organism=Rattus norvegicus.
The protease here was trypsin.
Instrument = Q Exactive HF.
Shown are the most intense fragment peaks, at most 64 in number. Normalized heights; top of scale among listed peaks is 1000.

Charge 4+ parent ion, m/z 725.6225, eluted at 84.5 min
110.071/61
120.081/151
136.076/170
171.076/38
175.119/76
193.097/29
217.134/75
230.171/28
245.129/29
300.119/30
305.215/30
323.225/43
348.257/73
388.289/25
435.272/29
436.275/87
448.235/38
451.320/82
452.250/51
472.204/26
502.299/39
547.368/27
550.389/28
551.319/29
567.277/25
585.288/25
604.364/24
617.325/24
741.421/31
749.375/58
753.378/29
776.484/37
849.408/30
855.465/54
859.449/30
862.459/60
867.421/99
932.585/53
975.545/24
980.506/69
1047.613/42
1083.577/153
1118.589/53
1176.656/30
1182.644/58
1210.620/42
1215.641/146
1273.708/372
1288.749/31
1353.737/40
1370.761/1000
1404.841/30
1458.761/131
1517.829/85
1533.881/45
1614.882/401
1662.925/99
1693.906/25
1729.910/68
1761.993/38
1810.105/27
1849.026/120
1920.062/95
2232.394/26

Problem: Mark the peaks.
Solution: 451.320 is y1, 550.389 is y2, 776.484 is y4, 932.585 is y5, 1047.613 is y6, 1176.656 is y7, 1273.708 is y8, 1370.761 is y9, 1517.829 is y10, 1614.882 is y11, 1729.910 is y12, 1353.737 is y9-17, 171.076 is b2-18, 300.119 is b3-18, 472.204 is b5-18, 585.288 is b6-18, 217.134 is int PF-28, 245.129 is int PF, 120.081 is imm F, 136.076 is imm Y, 305.215 is intact tag

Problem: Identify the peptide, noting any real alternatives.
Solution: STEATLSFGYLDPFPPEDRPEVK(+304.21)
Reliability: confident, 99%

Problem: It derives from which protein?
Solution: Contactin-1 (Cntn1, Q63198), residues 125 to 147.

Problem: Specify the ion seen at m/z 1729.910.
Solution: Ion: y12. m/z: 1729.910. Corresponds to the last 12 residues (DPFPPEDRPEVK), charge 1+.